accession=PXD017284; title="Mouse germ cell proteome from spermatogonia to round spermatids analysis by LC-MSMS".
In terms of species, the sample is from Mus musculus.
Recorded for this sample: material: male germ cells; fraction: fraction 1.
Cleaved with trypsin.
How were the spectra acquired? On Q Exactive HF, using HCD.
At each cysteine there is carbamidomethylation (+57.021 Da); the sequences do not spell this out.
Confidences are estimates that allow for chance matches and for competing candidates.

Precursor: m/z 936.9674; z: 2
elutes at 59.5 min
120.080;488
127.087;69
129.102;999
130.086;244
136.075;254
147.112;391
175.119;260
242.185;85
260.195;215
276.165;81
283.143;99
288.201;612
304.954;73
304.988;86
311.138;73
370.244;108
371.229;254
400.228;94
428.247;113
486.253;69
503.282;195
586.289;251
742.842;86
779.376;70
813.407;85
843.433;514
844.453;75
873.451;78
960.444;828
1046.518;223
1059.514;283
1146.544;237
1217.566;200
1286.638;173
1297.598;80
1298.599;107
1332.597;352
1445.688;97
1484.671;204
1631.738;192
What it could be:
- LKGEIDASVPEMEADLR, 99%
Formula: C79H133N21O29S | Calculated mass: 1871.9299 Da | Error: -5.1 ppm | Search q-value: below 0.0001 | Protein: AHNAK nucleoprotein (Ahnak, E9Q616) | Protein's organism: Mus musculus
Fragment annotation: 175.119: y_1, 242.185: b_2, 288.201: y_2, 428.247: b_4, 586.289: y_5-17, 960.444: y_8, 1059.514: y_9, 1146.544: y_10, 1217.566: y_11, 1332.597: y_12, 1445.688: y_13, 1631.738: y_15